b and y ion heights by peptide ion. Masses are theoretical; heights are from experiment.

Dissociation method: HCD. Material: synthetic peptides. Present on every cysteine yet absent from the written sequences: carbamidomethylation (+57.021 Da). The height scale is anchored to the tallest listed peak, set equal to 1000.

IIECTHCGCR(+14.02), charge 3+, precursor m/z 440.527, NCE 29
(189.135,200) = y1
(227.175,110) = b2
(349.165,40) = y2
(352.142,360) = y5^2+
(402.666,250) = y6^2+
(406.187,340) = y3
(482.681,580) = y7^2+
(566.217,670) = y4
(603.744,1000) = y9^2+
(703.276,380) = y5
(804.324,340) = y6
(964.355,170) = y7
(1093.397,40) = y8

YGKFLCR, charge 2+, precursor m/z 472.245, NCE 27
(175.119,70) = y1
(221.092,70) = b2
(335.150,110) = y2
(349.187,100) = b3
(362.202,600) = y5^2+
(390.713,660) = y6^2+
(448.234,380) = y3
(496.255,140) = b4
(595.302,1000) = y4
(609.340,30) = b5
(723.397,120) = y5
(769.370,10) = b6
(780.419,240) = y6

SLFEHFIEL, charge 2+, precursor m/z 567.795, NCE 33
(132.102,696) = y1
(201.123,413) = b2
(261.145,65) = y2
(348.192,43) = b3
(381.184,22) = b6^2+
(477.234,43) = b4
(521.297,11) = y4
(614.293,533) = b5
(658.356,130) = y5
(761.362,1000) = b6
(787.398,65) = y6
(874.446,402) = b7
(934.467,228) = y7
(1003.488,239) = b8

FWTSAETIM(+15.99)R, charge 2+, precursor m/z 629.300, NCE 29
(175.119,30) = y1
(322.154,20) = y2
(334.155,440) = b2
(435.203,50) = b3
(536.286,110) = y4
(555.766,100) = y9^2+
(665.329,180) = y5
(736.366,150) = y6
(823.398,370) = y7
(924.445,1000) = y8
(1110.525,60) = y9

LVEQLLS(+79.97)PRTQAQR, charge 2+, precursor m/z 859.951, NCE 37
(175.119,1000) = y1
(213.160,640) = b2
(303.178,120) = y2
(342.202,320) = b3
(374.215,120) = y3
(428.741,950) = y7^2+
(470.261,470) = b4
(502.273,150) = y4
(583.345,160) = b5
(603.321,340) = y5
(759.422,260) = y6
(856.475,510) = y7

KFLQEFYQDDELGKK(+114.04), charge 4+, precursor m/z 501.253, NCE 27
(259.160,40) = b4^2+
(261.156,240) = y1
(276.171,50) = b2
(280.182,10) = y4^2+
(323.682,80) = b5^2+
(349.509,30) = y8^3+
(389.251,390) = y2
(397.216,30) = b6^2+
(402.217,20) = y6^2+
(403.863,50) = y9^3+
(446.272,730) = y3
(452.886,20) = y10^3+
(459.730,100) = y7^2+
(478.747,20) = b7^2+
(517.313,230) = b4
(523.759,220) = y8^2+
(542.777,20) = b8^2+
(559.356,400) = y4
(605.291,370) = y9^2+
(646.356,1000) = b5
(678.825,40) = y10^2+
(688.399,150) = y5
(793.424,760) = b6
(803.426,150) = y6
(918.453,450) = y7
(956.488,110) = b7
(1046.511,60) = y8

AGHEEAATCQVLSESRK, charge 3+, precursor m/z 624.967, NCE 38
(129.066,50) = b2
(147.113,150) = y1
(198.087,50) = b4^2+
(266.125,190) = b3
(303.214,30) = y2
(303.664,60) = y5^2+
(333.646,50) = b7^2+
(360.206,70) = y6^2+
(384.170,90) = b8^2+
(390.246,300) = y3
(395.167,170) = b4
(464.185,40) = b9^2+
(519.289,140) = y4
(524.210,160) = b5
(595.247,380) = b6
(606.321,810) = y5
(666.284,510) = b7
(719.405,1000) = y6
(767.332,270) = b8
(818.473,340) = y7
(927.362,110) = b9
(946.532,130) = y8
(1055.421,130) = b10
(1106.562,70) = y9
(1154.490,40) = b11

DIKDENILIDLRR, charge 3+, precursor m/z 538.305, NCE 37
(175.119,410) = y1
(222.656,480) = y3^2+
(229.118,70) = b2
(336.711,30) = y5^2+
(358.167,120) = b6^2+
(393.253,180) = y6^2+
(444.304,260) = y3
(449.795,200) = y7^2+
(471.251,100) = b8^2+
(559.331,100) = y4
(571.338,30) = y9^2+
(672.415,80) = y5
(692.899,1000) = y11^2+
(785.499,80) = y6
(941.494,40) = b8
(1012.626,30) = y8

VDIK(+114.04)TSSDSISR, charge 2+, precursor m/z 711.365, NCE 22
(175.119,40) = y1
(215.103,40) = b2
(262.151,130) = y2
(328.187,60) = b3
(375.235,20) = y3
(462.267,100) = y4
(547.775,490) = y9^2+
(570.325,470) = b4
(577.294,60) = y5
(604.318,1000) = y10^2+
(661.831,220) = y11^2+
(664.326,150) = y6
(671.372,190) = b5
(751.358,470) = y7
(758.404,50) = b6
(845.436,30) = b7
(852.406,1000) = y8
(960.463,60) = b8
(1047.495,20) = b9
(1094.544,240) = y9
(1160.579,70) = b10
(1207.628,40) = y10
(1247.611,20) = b11

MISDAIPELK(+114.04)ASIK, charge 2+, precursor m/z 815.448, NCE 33
(147.113,30) = y1
(245.132,80) = b2
(260.197,20) = y2
(332.164,30) = b3
(347.229,10) = y3
(418.266,40) = y4
(447.191,60) = b4
(500.295,80) = y8^2+
(518.228,190) = b5
(631.312,20) = b6
(660.404,60) = y5
(773.488,70) = y6
(902.531,30) = y7
(999.583,1000) = y8
(1112.667,90) = y9
(1183.704,30) = y10
(1298.731,30) = y11
(1385.763,110) = y12

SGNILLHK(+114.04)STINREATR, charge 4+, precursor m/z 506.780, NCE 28
(145.061,170) = b2
(259.104,210) = b3
(347.204,20) = y3
(372.188,80) = b4
(430.241,30) = y7^2+
(430.569,10) = y10^3+
(476.246,320) = y4
(480.765,80) = y8^2+
(485.272,40) = b5
(513.950,420) = y12^3+
(524.281,160) = y9^2+
(551.645,1000) = y13^3+
(589.339,590) = y14^3+
(627.354,620) = y15^3+
(632.347,50) = y5
(645.350,220) = y10^2+
(646.361,570) = y16^3+
(713.879,280) = y11^2+
(770.421,250) = y12^2+
(826.963,150) = y13^2+

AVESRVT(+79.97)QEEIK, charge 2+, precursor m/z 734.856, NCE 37
(147.113,1000) = y1
(171.113,340) = b2
(260.197,700) = y2
(300.155,60) = b3
(389.239,90) = y3
(518.282,100) = y4
(543.289,340) = b5
(642.357,170) = b6
(646.341,140) = y5
(1080.472,150) = b9
(1209.515,250) = b10